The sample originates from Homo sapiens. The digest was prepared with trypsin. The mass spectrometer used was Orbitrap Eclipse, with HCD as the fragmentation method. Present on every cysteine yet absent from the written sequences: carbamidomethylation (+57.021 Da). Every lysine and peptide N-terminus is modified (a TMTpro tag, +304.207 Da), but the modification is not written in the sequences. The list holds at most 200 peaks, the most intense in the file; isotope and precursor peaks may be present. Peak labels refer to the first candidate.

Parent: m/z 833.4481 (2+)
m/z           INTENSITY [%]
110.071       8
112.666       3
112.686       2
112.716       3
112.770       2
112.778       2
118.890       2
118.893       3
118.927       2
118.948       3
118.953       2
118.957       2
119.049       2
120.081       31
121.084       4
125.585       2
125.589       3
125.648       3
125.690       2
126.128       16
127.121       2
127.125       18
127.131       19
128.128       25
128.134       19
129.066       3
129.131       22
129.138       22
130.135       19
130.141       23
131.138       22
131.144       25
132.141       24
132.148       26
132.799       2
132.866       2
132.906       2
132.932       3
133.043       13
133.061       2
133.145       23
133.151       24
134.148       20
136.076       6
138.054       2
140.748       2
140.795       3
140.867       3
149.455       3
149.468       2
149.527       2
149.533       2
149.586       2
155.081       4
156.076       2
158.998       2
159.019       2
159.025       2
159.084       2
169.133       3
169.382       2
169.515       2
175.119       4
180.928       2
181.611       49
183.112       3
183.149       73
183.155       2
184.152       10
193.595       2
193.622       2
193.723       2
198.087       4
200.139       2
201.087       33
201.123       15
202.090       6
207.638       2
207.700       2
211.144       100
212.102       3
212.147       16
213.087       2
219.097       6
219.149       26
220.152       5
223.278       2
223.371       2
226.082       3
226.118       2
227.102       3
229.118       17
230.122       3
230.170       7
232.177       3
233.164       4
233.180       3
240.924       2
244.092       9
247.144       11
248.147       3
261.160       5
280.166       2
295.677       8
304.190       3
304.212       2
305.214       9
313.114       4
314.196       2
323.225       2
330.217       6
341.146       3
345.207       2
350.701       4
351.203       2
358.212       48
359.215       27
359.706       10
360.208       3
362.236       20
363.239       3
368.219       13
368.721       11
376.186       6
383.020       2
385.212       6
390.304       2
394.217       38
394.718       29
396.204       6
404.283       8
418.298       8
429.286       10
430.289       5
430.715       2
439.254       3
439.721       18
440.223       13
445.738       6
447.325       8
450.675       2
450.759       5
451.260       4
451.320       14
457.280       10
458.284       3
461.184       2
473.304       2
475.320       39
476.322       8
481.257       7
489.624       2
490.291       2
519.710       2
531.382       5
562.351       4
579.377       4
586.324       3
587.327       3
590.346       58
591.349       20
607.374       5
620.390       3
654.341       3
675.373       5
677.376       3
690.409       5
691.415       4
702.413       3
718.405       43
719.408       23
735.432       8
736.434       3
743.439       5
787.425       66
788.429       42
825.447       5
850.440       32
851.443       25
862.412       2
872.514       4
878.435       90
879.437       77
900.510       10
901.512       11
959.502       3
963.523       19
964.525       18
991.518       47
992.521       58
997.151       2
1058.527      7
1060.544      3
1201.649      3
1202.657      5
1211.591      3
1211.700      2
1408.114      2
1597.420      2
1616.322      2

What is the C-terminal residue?
A (alanine).

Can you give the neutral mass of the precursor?
Subtract 1.00728 from the m/z and multiply the result by 2: 1664.882 Da.

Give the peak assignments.
219.097 = y2 +EA, 675.373 = y6, 362.236 = b1 +G, 475.320 = b2 +I, 590.346 = b3 +D, 718.405 = b4 +Q, 878.435 = b5 +C, 991.518 = b6 +I, 1201.649 = b8 +PL, 201.087 = y2-H2O, 1058.527 = y9-H2O, 447.325 = a2, 562.351 = a3, 690.409 = a4, 850.440 = a5, 963.523 = a6, 358.212 = internal PLF, 376.186 = internal FVE, 457.280 = internal PLFV, 586.324 = internal PLFVE, 120.081 = immonium F, 133.043 = immonium C(cam), 305.214 = cleaved tag, 126.128 = reporter ion, 127.121 = reporter ion, 127.125 = reporter ion, 127.131 = reporter ion, 128.128 = reporter ion, 128.134 = reporter ion, 129.131 = reporter ion, 129.138 = reporter ion, 130.135 = reporter ion, 130.141 = reporter ion, 131.138 = reporter ion, 131.144 = reporter ion, 132.141 = reporter ion, 132.148 = reporter ion, 133.145 = reporter ion, 133.151 = reporter ion, 134.148 = reporter ion, 121.084 = immonium F isotope, 202.090 = y2-H2O isotope, 363.239 = b1 isotope, 458.284 = internal PLFV isotope, 476.322 = b2 isotope, 591.349 = b3 isotope, 691.415 = a4 isotope, 719.408 = b4 isotope, 851.443 = a5 isotope, 879.437 = b5 isotope, 964.525 = a6 isotope, 992.521 = b6 isotope

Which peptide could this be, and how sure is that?
- GIDQCIPLFVEA 99%

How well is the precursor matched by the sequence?
m/z calculated: 833.4457. Resulting error: +2.9 ppm.